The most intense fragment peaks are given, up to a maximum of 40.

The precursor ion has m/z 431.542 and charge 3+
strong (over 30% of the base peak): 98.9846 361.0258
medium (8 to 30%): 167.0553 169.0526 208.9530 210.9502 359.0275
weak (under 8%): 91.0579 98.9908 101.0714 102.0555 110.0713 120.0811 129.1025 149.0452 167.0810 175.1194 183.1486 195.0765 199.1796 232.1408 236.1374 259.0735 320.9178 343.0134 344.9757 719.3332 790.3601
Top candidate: EM(ox)ILADDEKGR, 0.90
PTMs: oxidation on M2 | Chemical formula: C52H89N15O21S | Theoretical neutral mass: 1291.6078 Da | Bond coverage: 4 of 10 | Source protein: Pyruvate, phosphate dikinase (CCNA_01538, A0A0H3C7L8)
Assignments: 102.0555 a1, 175.1194 y1, 232.1408 y2, 236.1374 y4-H2O^2, 259.0735 b2-H2O, 719.3332 y6, 790.3601 y7

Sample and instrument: Sample source (organism): Caulobacter vibrioides. Sample conditions: strain: NA1000 derivative; material: cells; extract: anti-FLAG co-immunoprecipitation after formaldehyde crosslinking. The protease used was trypsin. The spectra come from Q Exactive Plus, and fragmentation was by HCD.